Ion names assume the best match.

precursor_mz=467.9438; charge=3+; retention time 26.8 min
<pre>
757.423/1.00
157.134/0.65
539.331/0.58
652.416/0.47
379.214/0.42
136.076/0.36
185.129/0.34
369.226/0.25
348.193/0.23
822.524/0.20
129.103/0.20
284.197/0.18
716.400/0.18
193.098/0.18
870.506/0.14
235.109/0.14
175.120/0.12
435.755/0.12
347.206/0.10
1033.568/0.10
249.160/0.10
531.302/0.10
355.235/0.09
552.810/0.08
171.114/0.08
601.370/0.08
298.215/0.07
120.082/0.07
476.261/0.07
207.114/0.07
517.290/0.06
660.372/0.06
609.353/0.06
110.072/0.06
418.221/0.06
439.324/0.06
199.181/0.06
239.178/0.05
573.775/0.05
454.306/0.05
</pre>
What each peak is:
175.12  y1
660.37  y5
757.42  y6
379.21  y6^2
870.51  y7
435.76  y7^2
1033.57  y8
517.29  y8^2
552.81  y9^2
609.35  y10^2
185.13  b2
298.22  b3
157.13  a2
207.11  int. AY-CO
235.11  int. AY
348.19  int. LAY
136.08  imm(Y)
Best match: AILAYLPEEKVR
Chance of being right: 99%
Modified residues: none
Elemental formula: C65H108N16O18
Precursor mass error: +4.9 ppm
Source protein: Glycerol operon regulatory protein (GFC01_10155, A0A6N7IU44)
Protein positions: 153-164
Residues the ladder does not order: A1-I2, E8-V11

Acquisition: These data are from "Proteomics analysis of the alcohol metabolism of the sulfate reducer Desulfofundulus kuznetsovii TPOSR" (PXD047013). organism=Desulfofundulus sp. TPOSR. Sample conditions: strain: TPOSR (DSM 110707); genome: GCF_011393055.1; material: cells; treatment: lactate (20 mM) as electron donor; time: mid-exponential phase. Proteolysis: trypsin. Instrument: Orbitrap Exploris 480, HCD.